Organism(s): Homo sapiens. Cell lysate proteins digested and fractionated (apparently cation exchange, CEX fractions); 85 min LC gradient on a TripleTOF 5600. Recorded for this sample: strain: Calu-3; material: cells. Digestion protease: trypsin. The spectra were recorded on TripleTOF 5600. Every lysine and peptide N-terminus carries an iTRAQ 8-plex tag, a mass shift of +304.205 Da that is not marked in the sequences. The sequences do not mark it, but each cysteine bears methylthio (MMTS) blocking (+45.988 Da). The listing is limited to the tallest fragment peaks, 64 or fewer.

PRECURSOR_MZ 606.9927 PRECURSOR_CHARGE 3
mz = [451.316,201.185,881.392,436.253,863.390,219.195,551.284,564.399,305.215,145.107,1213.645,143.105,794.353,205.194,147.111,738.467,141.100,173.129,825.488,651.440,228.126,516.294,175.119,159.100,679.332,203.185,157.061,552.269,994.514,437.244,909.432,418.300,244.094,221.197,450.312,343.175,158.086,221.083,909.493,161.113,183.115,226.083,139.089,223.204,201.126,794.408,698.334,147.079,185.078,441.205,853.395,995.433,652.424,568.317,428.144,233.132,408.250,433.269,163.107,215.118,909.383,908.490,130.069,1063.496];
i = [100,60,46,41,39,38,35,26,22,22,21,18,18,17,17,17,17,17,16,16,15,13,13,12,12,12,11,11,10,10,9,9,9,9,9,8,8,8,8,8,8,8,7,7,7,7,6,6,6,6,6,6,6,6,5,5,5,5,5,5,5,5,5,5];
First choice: MDQDSLSSSLK (99%)
Chemical formula: C62[13C]14H131N19[15N]2O27S
Calculated monoisotopic mass: 1817.9654 Da
Mass error: -5.0 ppm
Share of listed intensity explained: 40%
Backbone bonds with an ion: 10 of 10
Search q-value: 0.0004
From protein: Squalene synthase (FDFT1, P37268)
Position in protein: 31-41
Neutral mass: 1817.956 Da
Explained peaks: 451.316 y_1, 564.399 y_2, 651.440 y_3, 738.467 y_4, 825.488 y_5, 436.253 b_1, 551.284 b_2, 679.332 b_3, 794.353 b_4, 881.392 b_5, 863.390 b_5-H2O, 1063.496 b_7-H2O, 408.250 a_1, 853.395 a_5